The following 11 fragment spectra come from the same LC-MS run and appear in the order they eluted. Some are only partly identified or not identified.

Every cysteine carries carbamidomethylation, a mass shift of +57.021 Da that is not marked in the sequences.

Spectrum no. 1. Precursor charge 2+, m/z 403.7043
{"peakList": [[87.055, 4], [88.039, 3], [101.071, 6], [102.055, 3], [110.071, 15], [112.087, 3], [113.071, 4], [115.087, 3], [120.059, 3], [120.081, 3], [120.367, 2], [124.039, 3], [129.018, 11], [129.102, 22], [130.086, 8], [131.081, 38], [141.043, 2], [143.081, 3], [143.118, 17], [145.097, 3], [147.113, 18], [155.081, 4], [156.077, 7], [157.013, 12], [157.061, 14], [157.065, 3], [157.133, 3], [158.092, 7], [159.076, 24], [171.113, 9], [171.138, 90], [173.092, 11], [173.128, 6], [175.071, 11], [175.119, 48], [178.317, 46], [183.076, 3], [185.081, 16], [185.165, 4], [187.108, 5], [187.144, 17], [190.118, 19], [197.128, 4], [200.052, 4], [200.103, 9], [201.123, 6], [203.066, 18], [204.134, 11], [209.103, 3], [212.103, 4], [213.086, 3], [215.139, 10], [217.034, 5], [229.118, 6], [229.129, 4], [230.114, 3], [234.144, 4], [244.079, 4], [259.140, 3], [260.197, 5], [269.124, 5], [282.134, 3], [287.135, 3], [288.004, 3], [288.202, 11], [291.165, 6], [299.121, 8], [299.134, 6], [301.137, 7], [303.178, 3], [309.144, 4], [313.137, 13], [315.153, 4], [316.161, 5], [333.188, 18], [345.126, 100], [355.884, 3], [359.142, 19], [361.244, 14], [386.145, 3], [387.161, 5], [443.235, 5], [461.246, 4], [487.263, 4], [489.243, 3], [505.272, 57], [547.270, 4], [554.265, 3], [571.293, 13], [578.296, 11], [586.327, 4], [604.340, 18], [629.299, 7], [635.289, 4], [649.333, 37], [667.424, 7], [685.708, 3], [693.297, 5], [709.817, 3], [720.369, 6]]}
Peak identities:
y5+	505.272
y1+	175.119
y6+	604.340
y3+	333.188
b2+	203.066
a2+	175.071
y1-NH3+	158.092
y3-NH3+	316.161
y6-H2O+	586.327
y5-H2O+	487.263
imm(R-NH3)	112.087
y2-NH3+	259.140
imm(D)	88.039
Hits: {"SDVTAGTR": "low"}
Precursor neutral mass: 805.394 Da

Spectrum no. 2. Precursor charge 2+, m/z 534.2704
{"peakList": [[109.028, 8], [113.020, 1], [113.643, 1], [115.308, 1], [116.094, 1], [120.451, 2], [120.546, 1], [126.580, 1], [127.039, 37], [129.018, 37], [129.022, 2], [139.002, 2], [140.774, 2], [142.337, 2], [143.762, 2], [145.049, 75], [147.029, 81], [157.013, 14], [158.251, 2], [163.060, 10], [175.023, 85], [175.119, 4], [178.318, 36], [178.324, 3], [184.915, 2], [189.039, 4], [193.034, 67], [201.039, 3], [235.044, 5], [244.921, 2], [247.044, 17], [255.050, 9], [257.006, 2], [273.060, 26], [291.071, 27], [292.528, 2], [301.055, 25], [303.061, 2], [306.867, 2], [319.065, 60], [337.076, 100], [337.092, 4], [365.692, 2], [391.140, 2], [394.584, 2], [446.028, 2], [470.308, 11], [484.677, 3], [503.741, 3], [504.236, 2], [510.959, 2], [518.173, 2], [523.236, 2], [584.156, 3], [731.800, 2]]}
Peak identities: none made
Hits: no confident match
Precursor neutral mass: 1066.526 Da

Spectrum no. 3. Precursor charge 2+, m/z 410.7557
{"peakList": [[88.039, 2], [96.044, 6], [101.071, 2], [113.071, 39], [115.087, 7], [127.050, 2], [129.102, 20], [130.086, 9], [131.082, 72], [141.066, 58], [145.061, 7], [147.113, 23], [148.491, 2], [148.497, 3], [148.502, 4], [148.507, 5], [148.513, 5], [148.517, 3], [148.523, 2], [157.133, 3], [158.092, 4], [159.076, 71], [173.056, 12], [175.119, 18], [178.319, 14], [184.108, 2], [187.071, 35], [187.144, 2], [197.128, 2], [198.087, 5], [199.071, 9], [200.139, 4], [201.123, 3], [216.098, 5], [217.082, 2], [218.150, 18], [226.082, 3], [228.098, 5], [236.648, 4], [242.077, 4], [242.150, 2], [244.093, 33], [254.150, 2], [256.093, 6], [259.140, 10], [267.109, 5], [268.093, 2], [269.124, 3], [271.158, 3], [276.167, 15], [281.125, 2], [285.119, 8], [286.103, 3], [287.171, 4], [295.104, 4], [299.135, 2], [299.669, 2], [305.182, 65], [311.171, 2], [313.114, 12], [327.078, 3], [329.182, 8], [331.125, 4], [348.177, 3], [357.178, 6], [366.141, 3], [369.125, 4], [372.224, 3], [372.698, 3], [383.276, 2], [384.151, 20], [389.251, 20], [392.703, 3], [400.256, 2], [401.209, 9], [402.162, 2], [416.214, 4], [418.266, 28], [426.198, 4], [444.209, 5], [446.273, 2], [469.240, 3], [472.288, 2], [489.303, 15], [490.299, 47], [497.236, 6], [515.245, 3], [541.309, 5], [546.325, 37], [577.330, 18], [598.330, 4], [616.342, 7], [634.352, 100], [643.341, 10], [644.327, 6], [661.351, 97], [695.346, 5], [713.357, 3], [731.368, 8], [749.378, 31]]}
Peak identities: none made
Hits: no reliable match
Precursor neutral mass: 819.497 Da

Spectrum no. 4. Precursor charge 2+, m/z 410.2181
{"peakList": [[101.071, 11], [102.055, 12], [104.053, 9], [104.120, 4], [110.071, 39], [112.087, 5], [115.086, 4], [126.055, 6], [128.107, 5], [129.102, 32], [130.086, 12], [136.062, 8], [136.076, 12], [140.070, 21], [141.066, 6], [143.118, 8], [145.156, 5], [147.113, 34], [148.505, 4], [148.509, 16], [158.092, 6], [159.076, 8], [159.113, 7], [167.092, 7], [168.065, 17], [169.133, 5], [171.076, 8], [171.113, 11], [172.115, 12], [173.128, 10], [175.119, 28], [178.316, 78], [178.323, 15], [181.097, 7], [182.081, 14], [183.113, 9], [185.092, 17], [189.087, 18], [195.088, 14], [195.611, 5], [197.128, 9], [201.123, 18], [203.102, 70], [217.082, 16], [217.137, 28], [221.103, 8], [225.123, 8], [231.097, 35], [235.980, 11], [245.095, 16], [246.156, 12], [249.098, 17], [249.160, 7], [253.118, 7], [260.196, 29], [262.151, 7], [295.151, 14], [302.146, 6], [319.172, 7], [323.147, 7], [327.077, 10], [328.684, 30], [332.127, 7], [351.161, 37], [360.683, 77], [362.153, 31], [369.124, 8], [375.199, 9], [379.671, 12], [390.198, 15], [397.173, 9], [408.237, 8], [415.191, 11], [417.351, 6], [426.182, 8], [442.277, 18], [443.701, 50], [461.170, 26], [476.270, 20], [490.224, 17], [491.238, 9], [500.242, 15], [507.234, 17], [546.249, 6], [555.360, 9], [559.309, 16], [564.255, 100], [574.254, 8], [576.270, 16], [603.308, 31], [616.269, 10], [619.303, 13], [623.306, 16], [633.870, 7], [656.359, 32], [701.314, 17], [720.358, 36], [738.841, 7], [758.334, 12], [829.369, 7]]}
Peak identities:
y6++	360.683
y6+	720.358
y1+	147.113
y6-CH4SO+	656.359
y1-H2O+	129.102
y6-CH4SO++	328.684
y2+	260.196
y4+	476.270
y5+	623.306
y5-CH4SO+	559.309
y1-NH3+	130.086
imm(E)	102.055
imm(M)	104.053
b2+	197.128
a2+	169.133
Hits: {"VPM[+15.9949]SEIK": "medium"}
Precursor neutral mass: 818.422 Da

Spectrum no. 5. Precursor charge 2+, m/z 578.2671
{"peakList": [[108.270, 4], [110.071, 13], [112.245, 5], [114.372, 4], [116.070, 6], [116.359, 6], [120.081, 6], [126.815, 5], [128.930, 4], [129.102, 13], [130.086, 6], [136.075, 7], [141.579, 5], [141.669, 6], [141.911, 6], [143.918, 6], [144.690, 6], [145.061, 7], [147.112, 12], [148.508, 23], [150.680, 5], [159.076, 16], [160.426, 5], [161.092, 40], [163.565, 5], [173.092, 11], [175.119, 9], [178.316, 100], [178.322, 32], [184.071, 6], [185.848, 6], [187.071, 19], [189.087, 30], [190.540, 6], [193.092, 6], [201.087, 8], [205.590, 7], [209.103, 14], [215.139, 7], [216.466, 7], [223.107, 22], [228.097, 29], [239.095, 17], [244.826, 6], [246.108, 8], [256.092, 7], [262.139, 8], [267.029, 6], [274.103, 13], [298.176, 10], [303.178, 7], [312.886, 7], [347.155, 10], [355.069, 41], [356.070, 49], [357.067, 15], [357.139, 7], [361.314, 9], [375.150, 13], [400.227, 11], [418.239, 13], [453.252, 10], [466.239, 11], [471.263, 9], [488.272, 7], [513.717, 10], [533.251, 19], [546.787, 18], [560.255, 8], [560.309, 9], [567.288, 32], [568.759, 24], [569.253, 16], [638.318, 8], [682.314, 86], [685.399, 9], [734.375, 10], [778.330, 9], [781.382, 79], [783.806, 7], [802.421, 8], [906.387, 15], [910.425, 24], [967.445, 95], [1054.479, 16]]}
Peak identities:
y9+	967.445
y6+	682.314
y7+	781.382
a2+	161.092
y5+	567.288
b2+	189.087
b3-H2O+	228.097
y8+	910.425
y10+	1054.479
internal SGE	274.103
b4+	375.150
y4+	466.239
a4+	347.155
y1+	175.119
b3+	246.108
b4-H2O+	357.139
y3+	303.178
imm(Y)	136.075
internal SGE-H2O	256.092
Hits: {"TSGEVDTYGAR": "fairly high", "STGEVDTYGAR": "very low"}
Different peptides fit this precursor.
Explained intensity: 39% | Precursor neutral mass: 1154.520 Da | Order taken from the database: G9-A10

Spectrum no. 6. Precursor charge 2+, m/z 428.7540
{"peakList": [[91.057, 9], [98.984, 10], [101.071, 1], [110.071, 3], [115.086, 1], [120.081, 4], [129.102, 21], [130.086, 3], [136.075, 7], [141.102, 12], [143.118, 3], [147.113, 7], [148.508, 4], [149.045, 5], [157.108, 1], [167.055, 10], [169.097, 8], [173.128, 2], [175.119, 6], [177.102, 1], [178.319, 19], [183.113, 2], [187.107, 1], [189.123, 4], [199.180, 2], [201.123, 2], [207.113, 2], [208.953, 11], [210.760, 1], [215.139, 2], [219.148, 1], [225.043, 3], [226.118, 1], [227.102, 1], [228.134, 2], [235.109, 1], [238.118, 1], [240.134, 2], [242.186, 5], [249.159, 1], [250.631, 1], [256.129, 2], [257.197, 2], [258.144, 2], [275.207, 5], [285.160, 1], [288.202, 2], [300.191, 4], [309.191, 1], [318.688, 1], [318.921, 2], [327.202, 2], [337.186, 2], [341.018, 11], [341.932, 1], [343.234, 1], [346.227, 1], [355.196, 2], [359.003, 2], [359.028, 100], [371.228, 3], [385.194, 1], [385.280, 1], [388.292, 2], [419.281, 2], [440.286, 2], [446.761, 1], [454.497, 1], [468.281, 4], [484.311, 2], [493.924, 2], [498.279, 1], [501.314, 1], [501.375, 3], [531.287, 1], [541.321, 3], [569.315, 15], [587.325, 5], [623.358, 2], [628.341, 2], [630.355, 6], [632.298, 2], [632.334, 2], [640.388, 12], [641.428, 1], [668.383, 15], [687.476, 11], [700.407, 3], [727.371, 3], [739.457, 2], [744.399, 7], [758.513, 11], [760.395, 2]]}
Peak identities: none made
Hits: unknown
Precursor neutral mass: 855.493 Da

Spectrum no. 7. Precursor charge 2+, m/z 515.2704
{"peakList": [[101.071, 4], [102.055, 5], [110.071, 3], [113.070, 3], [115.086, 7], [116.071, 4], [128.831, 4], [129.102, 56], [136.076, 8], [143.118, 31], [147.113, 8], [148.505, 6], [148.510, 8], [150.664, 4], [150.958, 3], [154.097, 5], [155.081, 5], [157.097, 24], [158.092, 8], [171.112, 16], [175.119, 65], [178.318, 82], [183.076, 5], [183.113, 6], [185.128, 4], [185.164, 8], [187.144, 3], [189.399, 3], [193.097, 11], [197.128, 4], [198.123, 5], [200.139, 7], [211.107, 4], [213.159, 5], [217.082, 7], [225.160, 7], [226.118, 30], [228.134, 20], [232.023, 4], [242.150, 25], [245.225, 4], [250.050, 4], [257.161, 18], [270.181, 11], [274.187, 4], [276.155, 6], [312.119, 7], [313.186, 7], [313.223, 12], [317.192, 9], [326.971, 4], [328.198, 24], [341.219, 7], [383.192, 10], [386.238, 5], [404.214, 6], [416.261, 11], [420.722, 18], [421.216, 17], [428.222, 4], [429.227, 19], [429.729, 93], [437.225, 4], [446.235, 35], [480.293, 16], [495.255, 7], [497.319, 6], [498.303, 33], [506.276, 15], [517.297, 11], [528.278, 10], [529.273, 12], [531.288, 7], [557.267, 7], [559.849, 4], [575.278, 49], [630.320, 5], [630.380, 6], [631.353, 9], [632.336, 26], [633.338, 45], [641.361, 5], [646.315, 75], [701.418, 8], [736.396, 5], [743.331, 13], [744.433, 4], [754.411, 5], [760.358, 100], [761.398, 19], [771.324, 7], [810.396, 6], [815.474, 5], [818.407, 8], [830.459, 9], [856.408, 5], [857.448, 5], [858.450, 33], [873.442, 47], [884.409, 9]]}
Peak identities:
y7+	760.358
y6+	646.315
y1+	175.119
a2+	129.102
y5+	575.278
y8+	873.442
y4+	446.235
b2+	157.097
y7-NH3+	743.331
b3+	270.181
y3+	317.192
y1-NH3+	158.092
y5-H2O+	557.267
y8-NH3+	856.408
imm(E)	102.055
y4-H2O+	428.222
y8++	437.225
Hits: {"GVLNAEEAAR": "high"}
Explained intensity: 35% | Precursor neutral mass: 1028.526 Da | Order taken from the database: G1-V2
Probably co-isolated: QAEALLQEK [z=2] - y1+ 147.113, y2+ 276.155, y3+ 404.214, y4+ 517.297, y5+ 630.380, y6+ 701.418, b7+ 754.411, y7+ 830.459

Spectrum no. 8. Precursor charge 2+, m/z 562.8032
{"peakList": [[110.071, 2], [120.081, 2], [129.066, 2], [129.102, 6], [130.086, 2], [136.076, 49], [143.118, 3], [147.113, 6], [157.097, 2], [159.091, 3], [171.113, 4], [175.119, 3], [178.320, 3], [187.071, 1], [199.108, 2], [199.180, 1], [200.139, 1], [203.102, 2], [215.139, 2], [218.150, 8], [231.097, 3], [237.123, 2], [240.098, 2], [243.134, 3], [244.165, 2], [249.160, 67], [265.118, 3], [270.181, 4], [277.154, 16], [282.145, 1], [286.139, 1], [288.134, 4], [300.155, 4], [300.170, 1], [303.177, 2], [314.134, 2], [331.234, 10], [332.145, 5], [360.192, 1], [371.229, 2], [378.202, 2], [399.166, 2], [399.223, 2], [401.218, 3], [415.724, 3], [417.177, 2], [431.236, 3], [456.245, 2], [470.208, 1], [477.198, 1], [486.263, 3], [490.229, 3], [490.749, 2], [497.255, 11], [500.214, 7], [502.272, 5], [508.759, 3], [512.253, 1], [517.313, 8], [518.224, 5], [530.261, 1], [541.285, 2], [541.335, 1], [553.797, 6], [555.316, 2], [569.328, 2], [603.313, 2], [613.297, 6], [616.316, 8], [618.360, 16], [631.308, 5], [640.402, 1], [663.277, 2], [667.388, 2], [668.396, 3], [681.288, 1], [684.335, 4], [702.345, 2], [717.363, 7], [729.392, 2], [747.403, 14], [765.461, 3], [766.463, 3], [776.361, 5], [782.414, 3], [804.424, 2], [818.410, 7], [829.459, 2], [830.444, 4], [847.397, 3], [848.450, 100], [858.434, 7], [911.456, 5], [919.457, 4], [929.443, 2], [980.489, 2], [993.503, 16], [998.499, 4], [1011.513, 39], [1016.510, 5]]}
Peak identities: none made
Hits: not identified
Precursor neutral mass: 1123.592 Da
Part of the spectrum fits: VGIIEGVPTTTNAQQR [z=3] - b2+ 157.097, y1+ 175.119, b3+ 270.181, y2+ 303.177, y3+ 431.236, y4+ 502.272, b6+ 569.328, y5+ 616.316, b7+ 668.396, y6+ 717.363, y7+ 818.410, y8+ 919.457, y9+ 1016.510

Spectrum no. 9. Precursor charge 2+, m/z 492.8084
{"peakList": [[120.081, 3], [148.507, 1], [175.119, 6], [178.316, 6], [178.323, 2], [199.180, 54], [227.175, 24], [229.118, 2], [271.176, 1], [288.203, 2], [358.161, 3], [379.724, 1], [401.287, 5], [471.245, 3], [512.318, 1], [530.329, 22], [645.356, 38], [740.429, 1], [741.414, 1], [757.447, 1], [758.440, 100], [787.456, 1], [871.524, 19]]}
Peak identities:
y6+	758.440
a2+	199.180
b2+	227.175
y4+	530.329
y7+	871.524
y1+	175.119
y3+	401.287
internal DIE	358.161
internal LDIE	471.245
y2+	288.203
internal LD	229.118
y2-NH3+	271.176
y6-NH3+	741.414
y4-H2O+	512.318
y6-H2O+	740.429
y6++	379.724
Hits: {"ILDIELLR": "very low", "ILDIELIR": "very low", "IIDIELLR": "very low"}
Mass alone cannot separate the I and L versions.
Precursor neutral mass: 983.602 Da

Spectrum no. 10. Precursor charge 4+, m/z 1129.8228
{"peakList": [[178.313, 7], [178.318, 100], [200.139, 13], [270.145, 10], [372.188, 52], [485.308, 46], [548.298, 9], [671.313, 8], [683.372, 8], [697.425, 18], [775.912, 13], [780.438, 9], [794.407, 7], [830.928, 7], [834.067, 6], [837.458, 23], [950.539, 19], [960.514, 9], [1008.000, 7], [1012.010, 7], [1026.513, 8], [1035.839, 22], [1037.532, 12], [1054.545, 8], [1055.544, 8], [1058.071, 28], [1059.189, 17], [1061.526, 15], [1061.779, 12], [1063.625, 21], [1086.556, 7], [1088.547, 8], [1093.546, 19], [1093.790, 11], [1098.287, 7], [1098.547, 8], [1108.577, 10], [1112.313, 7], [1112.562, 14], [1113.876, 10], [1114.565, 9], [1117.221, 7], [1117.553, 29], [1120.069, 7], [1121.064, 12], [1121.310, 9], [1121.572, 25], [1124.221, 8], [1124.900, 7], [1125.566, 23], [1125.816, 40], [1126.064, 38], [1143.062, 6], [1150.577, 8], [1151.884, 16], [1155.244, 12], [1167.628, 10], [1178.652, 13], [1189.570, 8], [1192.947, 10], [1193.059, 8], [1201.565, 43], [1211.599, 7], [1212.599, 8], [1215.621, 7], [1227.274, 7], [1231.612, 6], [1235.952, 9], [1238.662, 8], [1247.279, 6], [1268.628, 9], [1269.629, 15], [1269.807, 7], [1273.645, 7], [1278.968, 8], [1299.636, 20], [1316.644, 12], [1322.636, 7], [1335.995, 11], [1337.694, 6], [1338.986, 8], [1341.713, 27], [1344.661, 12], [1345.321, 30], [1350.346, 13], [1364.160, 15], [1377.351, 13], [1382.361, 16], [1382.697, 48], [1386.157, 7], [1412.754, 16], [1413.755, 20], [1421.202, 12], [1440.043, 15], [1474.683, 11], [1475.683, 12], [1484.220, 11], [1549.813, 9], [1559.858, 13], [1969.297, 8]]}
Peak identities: none made
Hits: unassigned
Precursor neutral mass: 4515.262 Da

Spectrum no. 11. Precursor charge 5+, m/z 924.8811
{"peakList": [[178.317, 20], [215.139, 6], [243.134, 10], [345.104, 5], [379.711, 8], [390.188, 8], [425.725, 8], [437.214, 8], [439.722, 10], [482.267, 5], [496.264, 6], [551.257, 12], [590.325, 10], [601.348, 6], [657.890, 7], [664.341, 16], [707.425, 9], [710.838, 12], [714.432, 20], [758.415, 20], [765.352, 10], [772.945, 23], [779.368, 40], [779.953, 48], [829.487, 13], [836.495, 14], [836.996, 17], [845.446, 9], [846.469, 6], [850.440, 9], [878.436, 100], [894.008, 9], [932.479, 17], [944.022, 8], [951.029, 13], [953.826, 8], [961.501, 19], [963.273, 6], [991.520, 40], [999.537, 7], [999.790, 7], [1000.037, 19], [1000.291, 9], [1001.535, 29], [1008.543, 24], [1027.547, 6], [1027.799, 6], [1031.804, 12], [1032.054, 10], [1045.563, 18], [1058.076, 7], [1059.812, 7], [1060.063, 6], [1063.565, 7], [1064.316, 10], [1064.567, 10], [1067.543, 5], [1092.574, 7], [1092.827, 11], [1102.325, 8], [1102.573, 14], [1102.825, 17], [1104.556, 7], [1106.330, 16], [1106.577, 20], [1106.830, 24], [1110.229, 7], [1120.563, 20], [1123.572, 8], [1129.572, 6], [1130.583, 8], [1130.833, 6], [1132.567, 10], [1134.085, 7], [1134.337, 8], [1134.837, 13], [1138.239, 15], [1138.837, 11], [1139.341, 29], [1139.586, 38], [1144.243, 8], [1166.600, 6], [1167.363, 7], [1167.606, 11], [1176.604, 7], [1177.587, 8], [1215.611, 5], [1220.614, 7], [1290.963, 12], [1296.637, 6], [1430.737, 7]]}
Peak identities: none made
Hits: unidentified
Precursor neutral mass: 4619.369 Da

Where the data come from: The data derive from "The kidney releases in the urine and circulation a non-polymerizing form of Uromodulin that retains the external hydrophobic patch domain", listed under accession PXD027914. Recorded for this sample: organism: Homo sapiens; method: Orbitrap Fusion Lumos, trypsin digest, EThcD. The sample was digested using trypsin. Which fragmentation method? HCD.